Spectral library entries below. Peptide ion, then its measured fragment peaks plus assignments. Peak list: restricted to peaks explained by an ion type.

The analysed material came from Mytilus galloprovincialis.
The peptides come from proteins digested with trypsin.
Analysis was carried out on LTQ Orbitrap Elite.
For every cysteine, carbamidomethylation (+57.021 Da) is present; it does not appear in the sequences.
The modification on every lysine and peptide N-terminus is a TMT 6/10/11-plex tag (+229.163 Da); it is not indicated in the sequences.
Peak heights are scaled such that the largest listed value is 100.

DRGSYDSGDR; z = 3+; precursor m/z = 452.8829
112.087; 20% (immonium R-NH3) / 136.076; 57% (immonium Y)
158.093; 21% (y1-NH3) / 175.119; 100% (y1)
230.170; 85% (whole tag) / 330.140; 6% (y3-NH3)
345.197; 13% (b1) / 347.167; 11% (y3)
434.199; 60% (y4) / 484.270; 7% (b2-NH3)
541.293; 22% (b3-NH3) / 549.226; 45% (y5)
628.324; 37% (b4-NH3) / 712.292; 15% (y6)
799.317; 10% (y7) / 856.339; 13% (y8)
906.415; 6% (b6-NH3)
Certainty: 99%

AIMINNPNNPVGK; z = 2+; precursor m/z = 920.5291
212.103; 6% (int. NP) / 230.170; 71% (whole tag)
273.213; 19% (a1) / 301.207; 45% (b1)
326.146; 16% (int. NNP) / 342.178; 7% (int. INN)
376.275; 14% (y1) / 386.297; 18% (a2)
414.292; 62% (b2) / 433.297; 46% (y2)
517.340; 8% (a3) / 545.332; 81% (b3)
629.419; 100% (y4) / 658.417; 45% (b4)
743.460; 41% (y5) / 772.458; 55% (b5)
840.479; 9% (y6-NH3) / 857.502; 10% (y6)
858.505; 20% (a6) / 886.501; 58% (b6)
937.530; 10% (y7-NH3) / 954.554; 68% (y7)
1051.569; 8% (y8-NH3) / 1068.605; 5% (y8)
1097.595; 11% (b8) / 1182.632; 16% (y9)
1194.613; 9% (b9-NH3) / 1211.629; 10% (b9)
Certainty: 99%

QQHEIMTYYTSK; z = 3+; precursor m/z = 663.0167
102.055; 15% (immonium E) / 110.071; 73% (immonium H)
136.076; 53% (immonium Y) / 215.086; 4% (int. MT-H2O)
230.170; 69% (whole tag) / 233.096; 5% (int. MT)
237.123; 15% (int. TY-CO) / 265.119; 8% (int. TY)
358.228; 20% (b1) / 376.276; 40% (y1)
458.293; 8% (a2) / 463.308; 59% (y2)
486.288; 100% (b2) / 540.281; 4% (b7-H2O^2+)
546.346; 5% (y3-H2O) / 564.356; 88% (y3)
595.351; 6% (a3) / 623.346; 60% (b3)
709.404; 6% (y4-H2O) / 724.393; 18% (a4)
727.419; 76% (y4) / 752.390; 94% (b4)
865.470; 24% (b5) / 890.482; 42% (y5)
991.528; 31% (y6) / 996.516; 9% (b6)
1079.556; 8% (b7-H2O) / 1122.561; 20% (y7)
Certainty: 99%

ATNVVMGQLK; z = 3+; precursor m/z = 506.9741
101.071; 4% (immonium Q) / 104.053; 15% (immonium M)
230.170; 49% (whole tag) / 376.276; 49% (y1)
402.255; 12% (b2) / 488.303; 5% (a3)
489.359; 30% (y2) / 516.298; 100% (b3)
587.371; 34% (a4) / 615.365; 81% (b4)
617.420; 4% (y3) / 657.416; 4% (y4-NH3)
674.440; 35% (y4) / 686.436; 3% (a5)
714.435; 39% (b5) / 805.480; 22% (y5)
Certainty: 99%